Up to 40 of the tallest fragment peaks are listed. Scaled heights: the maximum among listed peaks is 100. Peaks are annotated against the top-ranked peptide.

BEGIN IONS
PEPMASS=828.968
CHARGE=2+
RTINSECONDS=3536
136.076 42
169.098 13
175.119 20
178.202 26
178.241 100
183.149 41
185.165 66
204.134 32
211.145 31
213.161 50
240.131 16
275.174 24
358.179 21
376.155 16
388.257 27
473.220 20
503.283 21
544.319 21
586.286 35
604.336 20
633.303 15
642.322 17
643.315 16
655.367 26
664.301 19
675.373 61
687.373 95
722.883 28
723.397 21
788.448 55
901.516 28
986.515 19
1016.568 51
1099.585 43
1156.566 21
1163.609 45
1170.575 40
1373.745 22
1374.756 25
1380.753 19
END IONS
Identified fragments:
  169.098 int. AP
  183.149 int. PL-CO
  185.165 a2
  204.134 y2
  211.145 int. PL
  213.161 b2
  275.174 y3
  358.179 int. PLM(ox)
  376.155 int. LM(ox)D
  388.257 y4
  503.283 y5
  604.336 y6
  675.373 y7
  687.373 y13++
  722.883 y14++
  788.448 y8
  1016.568 y10
  1163.609 y11
  1373.745 y13
  1374.756 y13 iso1
Peptide: LVAPLM(ox)DLIATN(deam)LAGK (confident, 99%)
Calculated monoisotopic mass: 1655.9168 Da; Share of listed intensity explained: 57%; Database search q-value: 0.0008; Source protein: Uncharacterized protein (I4F81_005467, A0ACC3BYF7); Residues: 91-106; Measured neutral mass: 1655.921 Da; Order not fixed by the main ion series: L1-V2, P4-L5, D7-L8, G15-K16

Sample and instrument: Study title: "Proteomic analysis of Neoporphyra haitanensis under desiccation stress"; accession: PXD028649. The sample under study is from Pyropia haitanensis. Sample conditions: material: thalli; treatment: desiccation to 5% relative water content. Enzyme: trypsin. MS/MS on Orbitrap Fusion Lumos, fragmentation by HCD.